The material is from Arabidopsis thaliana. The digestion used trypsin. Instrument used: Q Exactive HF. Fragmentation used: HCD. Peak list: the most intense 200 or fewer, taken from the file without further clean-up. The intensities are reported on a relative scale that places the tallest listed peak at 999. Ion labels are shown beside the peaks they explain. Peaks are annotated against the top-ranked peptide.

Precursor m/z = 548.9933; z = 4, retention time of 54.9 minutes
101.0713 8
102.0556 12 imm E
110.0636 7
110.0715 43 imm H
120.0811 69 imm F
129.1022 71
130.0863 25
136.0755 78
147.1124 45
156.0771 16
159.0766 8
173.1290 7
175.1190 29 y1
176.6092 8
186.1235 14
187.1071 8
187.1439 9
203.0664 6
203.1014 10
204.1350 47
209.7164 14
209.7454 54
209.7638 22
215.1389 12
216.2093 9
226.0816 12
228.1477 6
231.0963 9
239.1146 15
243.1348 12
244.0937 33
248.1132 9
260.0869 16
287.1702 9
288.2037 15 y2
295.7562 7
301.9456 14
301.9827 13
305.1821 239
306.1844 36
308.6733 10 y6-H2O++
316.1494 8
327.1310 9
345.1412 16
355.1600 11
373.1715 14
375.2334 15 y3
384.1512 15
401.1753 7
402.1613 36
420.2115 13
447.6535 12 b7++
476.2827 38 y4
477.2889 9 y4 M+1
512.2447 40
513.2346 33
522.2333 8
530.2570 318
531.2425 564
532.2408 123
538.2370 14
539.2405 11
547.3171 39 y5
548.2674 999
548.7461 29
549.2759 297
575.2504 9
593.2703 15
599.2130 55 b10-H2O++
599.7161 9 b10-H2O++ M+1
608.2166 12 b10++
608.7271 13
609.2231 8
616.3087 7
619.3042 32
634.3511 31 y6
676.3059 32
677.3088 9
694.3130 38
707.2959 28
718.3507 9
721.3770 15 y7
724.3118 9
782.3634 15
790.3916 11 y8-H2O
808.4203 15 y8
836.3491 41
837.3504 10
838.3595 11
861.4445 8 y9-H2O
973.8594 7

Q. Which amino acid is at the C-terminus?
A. Arginine (R)

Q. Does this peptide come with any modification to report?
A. Nope.

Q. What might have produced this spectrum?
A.
1. MHHDEEDSFSVASSSATSIR (confident, 99%)